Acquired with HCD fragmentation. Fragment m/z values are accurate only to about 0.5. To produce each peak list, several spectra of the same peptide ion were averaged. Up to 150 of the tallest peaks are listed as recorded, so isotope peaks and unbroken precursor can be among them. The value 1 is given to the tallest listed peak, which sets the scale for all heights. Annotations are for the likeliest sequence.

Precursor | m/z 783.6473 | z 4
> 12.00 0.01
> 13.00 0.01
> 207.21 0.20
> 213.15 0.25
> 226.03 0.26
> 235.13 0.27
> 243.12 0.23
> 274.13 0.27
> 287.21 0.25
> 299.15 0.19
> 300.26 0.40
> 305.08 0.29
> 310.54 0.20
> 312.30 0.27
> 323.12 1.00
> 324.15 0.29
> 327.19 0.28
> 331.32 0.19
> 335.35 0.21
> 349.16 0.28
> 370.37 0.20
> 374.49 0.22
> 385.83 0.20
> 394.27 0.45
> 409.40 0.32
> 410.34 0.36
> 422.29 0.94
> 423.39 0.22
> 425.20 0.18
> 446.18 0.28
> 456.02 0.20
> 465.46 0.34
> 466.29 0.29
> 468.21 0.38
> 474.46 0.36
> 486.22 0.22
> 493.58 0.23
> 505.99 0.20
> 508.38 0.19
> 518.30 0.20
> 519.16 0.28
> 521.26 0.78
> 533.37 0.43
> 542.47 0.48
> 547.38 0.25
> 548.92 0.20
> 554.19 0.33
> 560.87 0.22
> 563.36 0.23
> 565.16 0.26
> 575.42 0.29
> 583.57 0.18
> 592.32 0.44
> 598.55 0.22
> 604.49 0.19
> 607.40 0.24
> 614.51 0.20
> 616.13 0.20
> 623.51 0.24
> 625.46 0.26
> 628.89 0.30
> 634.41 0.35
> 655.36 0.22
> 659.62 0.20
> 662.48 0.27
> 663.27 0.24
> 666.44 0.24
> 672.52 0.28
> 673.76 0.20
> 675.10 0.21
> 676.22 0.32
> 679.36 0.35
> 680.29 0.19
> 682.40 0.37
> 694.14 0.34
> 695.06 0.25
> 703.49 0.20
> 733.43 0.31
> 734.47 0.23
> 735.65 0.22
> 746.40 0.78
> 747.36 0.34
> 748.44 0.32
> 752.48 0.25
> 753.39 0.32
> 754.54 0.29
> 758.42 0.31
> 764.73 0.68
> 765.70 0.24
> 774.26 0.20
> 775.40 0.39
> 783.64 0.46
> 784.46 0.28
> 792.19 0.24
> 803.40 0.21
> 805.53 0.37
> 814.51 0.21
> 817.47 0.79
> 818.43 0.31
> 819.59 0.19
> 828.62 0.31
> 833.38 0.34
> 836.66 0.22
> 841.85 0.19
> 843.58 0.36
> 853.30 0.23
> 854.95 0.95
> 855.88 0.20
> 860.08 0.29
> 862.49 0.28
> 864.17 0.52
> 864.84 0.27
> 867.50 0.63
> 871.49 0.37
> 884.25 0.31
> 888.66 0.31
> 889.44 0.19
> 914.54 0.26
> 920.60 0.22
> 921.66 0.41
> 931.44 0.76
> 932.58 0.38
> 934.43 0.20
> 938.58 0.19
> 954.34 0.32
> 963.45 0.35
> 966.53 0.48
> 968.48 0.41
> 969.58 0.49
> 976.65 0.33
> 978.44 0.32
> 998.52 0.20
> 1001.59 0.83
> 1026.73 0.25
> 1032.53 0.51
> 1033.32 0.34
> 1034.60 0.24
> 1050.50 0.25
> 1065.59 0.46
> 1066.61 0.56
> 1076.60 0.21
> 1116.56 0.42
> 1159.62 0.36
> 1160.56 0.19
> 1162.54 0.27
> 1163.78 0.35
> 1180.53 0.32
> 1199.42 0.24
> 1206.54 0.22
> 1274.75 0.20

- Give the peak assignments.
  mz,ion
323.12,b3
422.29,y3
423.39,y3 M+1
518.30,y4-H2O
521.26,b5
533.37,b11²⁺
592.32,b6
679.36,b7
680.29,b7 M+1
703.49,y12²⁺
860.08,y15²⁺
864.17,b17²⁺
966.53,b10
1065.59,b11

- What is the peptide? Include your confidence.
  * GHQVVASSSLVPHNDPTL[+6.0201]LFTNAGM[+15.9949]NQFK: 0.99

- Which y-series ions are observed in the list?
  y3, y12 and y15.

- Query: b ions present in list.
  b3, b5, b6, b7, b10, b11 and b17.

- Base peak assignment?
  The peak at m/z 323.12 is the ion b3, which here means the first 3 residues (GHQ), charge 1+.

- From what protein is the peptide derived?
  Alanine--tRNA ligase (alaS, P00957), residues 20 to 48.